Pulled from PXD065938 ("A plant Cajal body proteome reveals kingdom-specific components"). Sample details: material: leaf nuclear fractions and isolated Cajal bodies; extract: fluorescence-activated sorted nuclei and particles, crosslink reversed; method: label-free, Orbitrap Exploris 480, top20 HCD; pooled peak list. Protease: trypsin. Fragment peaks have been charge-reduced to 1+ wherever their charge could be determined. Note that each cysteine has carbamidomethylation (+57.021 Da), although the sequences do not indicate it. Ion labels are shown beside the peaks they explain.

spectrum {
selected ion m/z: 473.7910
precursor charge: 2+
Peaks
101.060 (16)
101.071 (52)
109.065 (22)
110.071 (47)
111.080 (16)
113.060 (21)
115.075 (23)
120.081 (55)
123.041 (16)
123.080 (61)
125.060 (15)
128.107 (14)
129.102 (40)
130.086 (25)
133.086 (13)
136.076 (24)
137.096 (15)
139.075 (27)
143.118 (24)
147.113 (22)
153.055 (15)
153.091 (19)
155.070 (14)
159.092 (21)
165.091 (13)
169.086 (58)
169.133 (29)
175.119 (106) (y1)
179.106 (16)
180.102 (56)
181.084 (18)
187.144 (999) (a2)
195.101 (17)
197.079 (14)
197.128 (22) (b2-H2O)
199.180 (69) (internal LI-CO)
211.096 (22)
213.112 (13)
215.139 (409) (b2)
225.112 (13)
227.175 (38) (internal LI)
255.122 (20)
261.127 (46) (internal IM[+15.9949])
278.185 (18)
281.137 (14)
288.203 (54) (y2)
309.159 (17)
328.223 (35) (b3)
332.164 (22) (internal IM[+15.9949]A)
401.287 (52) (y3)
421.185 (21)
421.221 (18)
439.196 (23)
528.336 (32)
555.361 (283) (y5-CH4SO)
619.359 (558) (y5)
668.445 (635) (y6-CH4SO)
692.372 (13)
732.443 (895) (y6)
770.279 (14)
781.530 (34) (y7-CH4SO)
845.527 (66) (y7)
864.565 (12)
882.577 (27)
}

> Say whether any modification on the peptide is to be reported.
Yes, specifically oxidation on M4.

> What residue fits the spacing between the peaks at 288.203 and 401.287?
With a residue mass of 113.084, leucine or isoleucine (L/I) matches the gap of 113.084.

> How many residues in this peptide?
Residues: 8.

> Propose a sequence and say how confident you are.
TLIM[+15.9949]ALLR
Estimated probability: 0.99

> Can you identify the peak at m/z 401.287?
m/z 401.287 is identified as y3, representing the last 3 residues (LLR), charge 1+.

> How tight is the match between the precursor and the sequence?
The computed m/z is 473.7913; the error is therefore -0.7 ppm.

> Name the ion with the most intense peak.
That's a2 at m/z 187.144, in other words the first 2 residues (TL), charge 1+, minus CO.

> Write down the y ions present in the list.
y1, y2, y3, y5, y6 and y7.